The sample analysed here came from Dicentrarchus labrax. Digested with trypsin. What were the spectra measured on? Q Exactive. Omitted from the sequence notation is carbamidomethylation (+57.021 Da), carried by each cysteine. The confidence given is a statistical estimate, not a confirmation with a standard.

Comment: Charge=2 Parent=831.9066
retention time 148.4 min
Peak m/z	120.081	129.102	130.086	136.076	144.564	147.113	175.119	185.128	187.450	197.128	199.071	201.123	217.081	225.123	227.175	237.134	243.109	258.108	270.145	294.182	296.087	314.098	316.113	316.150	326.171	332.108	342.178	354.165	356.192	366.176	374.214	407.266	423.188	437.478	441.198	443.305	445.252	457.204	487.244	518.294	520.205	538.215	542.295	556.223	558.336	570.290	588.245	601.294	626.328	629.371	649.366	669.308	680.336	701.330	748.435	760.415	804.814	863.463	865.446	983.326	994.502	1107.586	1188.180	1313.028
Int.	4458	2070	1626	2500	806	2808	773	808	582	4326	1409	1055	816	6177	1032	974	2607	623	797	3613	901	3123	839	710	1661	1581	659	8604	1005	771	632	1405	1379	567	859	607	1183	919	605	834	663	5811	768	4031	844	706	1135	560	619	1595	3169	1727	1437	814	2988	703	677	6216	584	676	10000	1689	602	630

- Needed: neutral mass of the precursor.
  1661.799 Da, obtained as 2 × (m/z − 1.00728).

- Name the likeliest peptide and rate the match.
  1) (-17.03)-QLESDIMDVNQIFK (firm)

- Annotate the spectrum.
  120.081 immonium F | 129.102 y1-H2O | 130.086 y1-NH3 | 147.113 y1 | 197.128 a2 | 199.071 int. ES-H2O | 217.081 int. ES | 225.123 b2 | 243.109 int. NQ | 294.182 y2 | 314.098 int. ESD-H2O | 316.150 int. SDI | 326.171 a3 | 332.108 int. ESD | 342.178 int. VNQ | 354.165 b3 | 356.192 int. NQI | 407.266 y3 | 423.188 b4-H2O | 441.198 b4 | 457.204 int. DVNQ | 518.294 y4-NH3 | 538.215 b5-H2O | 556.223 b5 | 649.366 y5 | 669.308 b6 | 748.435 y6 | 863.463 y7 | 994.502 y8 | 1107.586 y9

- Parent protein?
  Syntaxin-12 (LOC127372022, A0A8P4KF72), residues 338 to 351.

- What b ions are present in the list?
  b2, b3, b4, b5 and b6.

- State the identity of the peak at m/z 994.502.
  The peak at m/z 994.502 is the ion y8, which here means the last 8 residues (MDVNQIFK), charge 1+.